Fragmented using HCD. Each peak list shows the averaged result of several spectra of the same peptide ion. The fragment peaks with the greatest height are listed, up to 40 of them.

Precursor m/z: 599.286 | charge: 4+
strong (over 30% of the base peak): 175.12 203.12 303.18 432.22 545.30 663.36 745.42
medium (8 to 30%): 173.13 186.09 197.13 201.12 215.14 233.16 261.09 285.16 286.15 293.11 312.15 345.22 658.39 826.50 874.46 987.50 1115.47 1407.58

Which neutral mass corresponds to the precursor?
2393.115 Da, found by subtracting 1.00728 from the m/z and multiplying the difference by 4.

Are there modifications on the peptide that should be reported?
No modifications to list.

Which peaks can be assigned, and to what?
173.13: internal SL-CO
175.12: y1+
186.09: b2+
201.12: internal SL
285.16: b3+
286.15: y2-NH3+
293.11: internal YE
303.18: y2+
432.22: y3+
545.30: y4+
658.39: y5+
745.42: y6+
874.46: y7+
1115.47: b10+
1407.58: b12+

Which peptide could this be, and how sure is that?
  NAVENHFDTSYELESLLEQR (0.99)

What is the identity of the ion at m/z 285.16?
m/z 285.16 = b3+; the first 3 residues (NAV), charge 1+.

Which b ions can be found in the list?
b2, b3, b10 and b12.

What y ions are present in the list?
y1, y2, y3, y4, y5, y6 and y7.

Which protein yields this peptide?
UTP--glucose-1-phosphate uridylyltransferase (galF, P0AAB6), residues 61 to 80.